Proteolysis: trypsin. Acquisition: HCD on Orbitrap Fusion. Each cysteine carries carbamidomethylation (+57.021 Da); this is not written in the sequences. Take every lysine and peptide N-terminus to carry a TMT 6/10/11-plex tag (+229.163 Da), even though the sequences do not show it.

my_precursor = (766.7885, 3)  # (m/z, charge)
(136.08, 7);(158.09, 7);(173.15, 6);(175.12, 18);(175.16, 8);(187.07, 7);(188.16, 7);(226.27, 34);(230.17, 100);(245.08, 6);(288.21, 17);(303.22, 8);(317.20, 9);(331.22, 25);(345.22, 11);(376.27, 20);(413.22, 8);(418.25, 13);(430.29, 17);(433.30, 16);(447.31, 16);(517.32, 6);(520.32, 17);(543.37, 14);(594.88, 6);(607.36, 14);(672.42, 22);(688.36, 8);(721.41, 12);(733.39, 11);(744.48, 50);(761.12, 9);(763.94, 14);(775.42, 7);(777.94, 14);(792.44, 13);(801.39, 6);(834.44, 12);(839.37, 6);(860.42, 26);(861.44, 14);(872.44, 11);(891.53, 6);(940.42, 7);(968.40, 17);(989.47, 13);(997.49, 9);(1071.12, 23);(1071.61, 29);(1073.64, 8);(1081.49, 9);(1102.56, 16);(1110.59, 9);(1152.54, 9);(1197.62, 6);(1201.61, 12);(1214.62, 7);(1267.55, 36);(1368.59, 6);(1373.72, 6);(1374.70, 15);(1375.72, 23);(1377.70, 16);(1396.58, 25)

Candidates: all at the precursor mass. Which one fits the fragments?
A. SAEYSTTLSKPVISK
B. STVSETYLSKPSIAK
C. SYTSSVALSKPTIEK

Choice B (STVSETYLSKPSIAK).

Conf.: 99%
Peak identities: 376.27 y1 | 447.31 y2 | 744.48 y5 | 594.88 y7^2+ | 891.53 y12^2+ | 317.20 b1 | 418.25 b2 | 517.32 b3 | 733.39 b5 | 834.44 b6 | 997.49 b7 | 1110.59 b8 | 1197.62 b9 | 777.94 b10^2+ | 430.29 y2-17 | 543.37 y3-17 | 761.12 precursor-17^3+ | 136.08 Imm-Y | 230.17 cleaved tag